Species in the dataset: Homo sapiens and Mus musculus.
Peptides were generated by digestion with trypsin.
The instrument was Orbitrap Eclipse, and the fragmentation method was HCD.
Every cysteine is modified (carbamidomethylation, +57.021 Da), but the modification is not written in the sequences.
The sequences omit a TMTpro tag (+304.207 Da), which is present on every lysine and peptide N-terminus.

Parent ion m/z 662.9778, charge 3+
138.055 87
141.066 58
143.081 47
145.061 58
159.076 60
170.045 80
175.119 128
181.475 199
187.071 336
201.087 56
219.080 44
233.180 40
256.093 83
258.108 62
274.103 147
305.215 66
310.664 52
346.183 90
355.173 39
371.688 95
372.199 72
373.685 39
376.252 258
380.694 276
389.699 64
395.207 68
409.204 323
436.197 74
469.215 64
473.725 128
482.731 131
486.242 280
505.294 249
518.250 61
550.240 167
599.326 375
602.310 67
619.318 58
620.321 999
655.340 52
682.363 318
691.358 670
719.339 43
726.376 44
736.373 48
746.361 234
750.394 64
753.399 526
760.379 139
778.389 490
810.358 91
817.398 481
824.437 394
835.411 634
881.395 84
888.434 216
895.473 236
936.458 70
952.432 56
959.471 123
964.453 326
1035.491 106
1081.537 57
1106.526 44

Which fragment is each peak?
y1 175.119; y3 436.197; y4 550.240; y6 810.358; y7 881.395; y8 952.432; b1 376.252; b2 505.294; b3 620.321; b4 691.358; b5 778.389; b6 835.411; b7 964.453; b8 1035.491; b9 1106.526; y3-CH4SO 372.199; y4-CH4SO 486.242; y5-CH4SO 599.326; y6-CH4SO 746.361; y8-CH4SO 888.434; y9-CH4SO 959.471; b3-H2O 602.310; b5-H2O 760.379; b6-H2O 817.398; a5 750.394; a7 936.458; internal AS-H2O 141.066; internal AA 143.081; internal SG 145.061; internal AS 159.076; internal DA 187.071; internal EA 201.087; internal AM[Oxidation] 219.080; internal DAS-H2O 256.093; internal GEA 258.108; internal DAS 274.103; cleaved tag 305.215

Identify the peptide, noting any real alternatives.
AEDASGEAAAM[Oxidation]LNNM[Oxidation]R [0.99]

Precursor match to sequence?
The calculated m/z is 662.9775, so the error is +0.4 ppm.